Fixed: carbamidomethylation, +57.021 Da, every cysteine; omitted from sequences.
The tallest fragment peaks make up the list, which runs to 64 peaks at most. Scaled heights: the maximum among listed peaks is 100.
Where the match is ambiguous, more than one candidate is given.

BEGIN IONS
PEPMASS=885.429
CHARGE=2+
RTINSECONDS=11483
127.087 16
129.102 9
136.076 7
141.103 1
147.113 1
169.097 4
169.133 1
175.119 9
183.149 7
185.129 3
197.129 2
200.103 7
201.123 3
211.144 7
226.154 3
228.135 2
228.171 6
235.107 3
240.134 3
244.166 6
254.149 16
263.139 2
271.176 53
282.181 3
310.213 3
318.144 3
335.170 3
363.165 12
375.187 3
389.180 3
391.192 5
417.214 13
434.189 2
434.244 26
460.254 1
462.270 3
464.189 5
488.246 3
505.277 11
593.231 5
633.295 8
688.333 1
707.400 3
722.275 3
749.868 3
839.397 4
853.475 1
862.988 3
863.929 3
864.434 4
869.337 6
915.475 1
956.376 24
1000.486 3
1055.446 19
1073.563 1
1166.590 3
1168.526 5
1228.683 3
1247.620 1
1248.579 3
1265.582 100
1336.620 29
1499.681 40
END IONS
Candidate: [+43.0058]-VKYAPIVSFEECER
Confidence in the match: 99%
PTMs: carbamylation on the N-terminus
Calculated monoisotopic mass: 1768.8454 Da
Bonds covered: 11 of 13
From protein: Uveal autoantigen with coiled-coil domains and ankyrin repeats (UACA, Q9BZF9)
Location: 983-996
Species: Homo sapiens
Stretches of unproven order: V1-K2, C12-E13
Matched peaks: 136.076 [Y immonium] | 141.103 [AP-CO internal] | 169.097 [AP internal] | 175.119 [y1+] | 183.149 [PI-CO internal] | 211.144 [PI internal] | 235.107 [YA internal] | 254.149 [b2-NH3+] | 271.176 [b2+] | 282.181 [API internal] | 310.213 [PIV internal] | 417.214 [b3-NH3+] | 434.244 [b3+] | 460.254 [KYAP internal] | 464.189 [y3+] | 488.246 [b4-NH3+] | 505.277 [b4+] | 593.231 [y4+] | 633.295 [y10++] | 722.275 [y5+] | 869.337 [y6+] | 956.376 [y7+] | 1055.446 [y8+] | 1168.526 [y9+] | 1265.582 [y10+] | 1336.620 [y11+] | 1499.681 [y12+]

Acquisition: Sampled organism(s): Homo sapiens. Proteins were cut into peptides with trypsin. Fragmentation | HCD.